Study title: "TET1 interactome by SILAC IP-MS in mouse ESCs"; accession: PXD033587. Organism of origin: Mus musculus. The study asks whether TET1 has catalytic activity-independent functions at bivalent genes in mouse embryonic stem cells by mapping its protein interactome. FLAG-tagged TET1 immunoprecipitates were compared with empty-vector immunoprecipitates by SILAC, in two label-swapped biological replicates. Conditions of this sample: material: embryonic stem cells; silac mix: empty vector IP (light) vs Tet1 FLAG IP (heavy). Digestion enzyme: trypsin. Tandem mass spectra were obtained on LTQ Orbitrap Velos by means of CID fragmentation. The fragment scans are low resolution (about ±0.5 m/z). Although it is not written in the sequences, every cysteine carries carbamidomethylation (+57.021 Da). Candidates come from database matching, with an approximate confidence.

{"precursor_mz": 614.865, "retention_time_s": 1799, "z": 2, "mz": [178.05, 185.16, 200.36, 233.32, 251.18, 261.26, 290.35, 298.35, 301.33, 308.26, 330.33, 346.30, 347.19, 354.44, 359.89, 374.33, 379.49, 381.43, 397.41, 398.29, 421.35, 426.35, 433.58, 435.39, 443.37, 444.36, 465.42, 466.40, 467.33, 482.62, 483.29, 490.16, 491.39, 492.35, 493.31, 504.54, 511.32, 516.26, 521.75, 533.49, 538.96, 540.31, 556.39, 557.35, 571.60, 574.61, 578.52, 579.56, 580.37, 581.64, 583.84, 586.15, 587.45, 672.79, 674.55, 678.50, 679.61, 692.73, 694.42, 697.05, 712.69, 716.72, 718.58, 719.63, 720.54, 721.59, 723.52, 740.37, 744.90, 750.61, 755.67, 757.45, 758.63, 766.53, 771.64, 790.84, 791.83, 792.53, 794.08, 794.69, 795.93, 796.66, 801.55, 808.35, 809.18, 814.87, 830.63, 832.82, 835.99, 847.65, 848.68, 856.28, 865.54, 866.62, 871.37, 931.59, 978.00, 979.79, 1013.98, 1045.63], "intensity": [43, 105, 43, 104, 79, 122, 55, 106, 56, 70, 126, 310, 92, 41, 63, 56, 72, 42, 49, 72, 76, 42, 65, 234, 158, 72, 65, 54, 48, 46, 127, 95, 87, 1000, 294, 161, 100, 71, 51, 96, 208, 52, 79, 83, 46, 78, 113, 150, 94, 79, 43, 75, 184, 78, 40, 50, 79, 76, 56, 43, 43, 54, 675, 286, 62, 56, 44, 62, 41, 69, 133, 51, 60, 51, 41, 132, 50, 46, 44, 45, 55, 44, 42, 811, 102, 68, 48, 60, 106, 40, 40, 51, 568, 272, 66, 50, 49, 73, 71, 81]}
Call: YSLFILGHLR[+10.0083], probability 0.99
Monoisotopic mass: 1227.7003 Da
Bonds covered: 8 of 9
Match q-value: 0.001
Protein match: Probable helicase senataxin (Setx, A2AKX3)
Residues: 2393-2402
Protein's organism: Mus musculus
Neutral mass: 1227.715 Da
Ion assignments:
- y1+, 185.16
- b2-H2O+, 233.32
- b2+, 251.18
- y2+, 298.35
- b3-H2O+, 346.30
- y3+, 435.39
- a4+, 483.29
- y8++, 490.16
- y4+, 492.35
- b4+, 511.32
- y9++, 533.49
- y5-H2O+, 587.45
- y6+, 718.58
- y6+ M+1, 719.63
- y7+, 865.54
- y7+ M+1, 866.62
- b8+, 931.59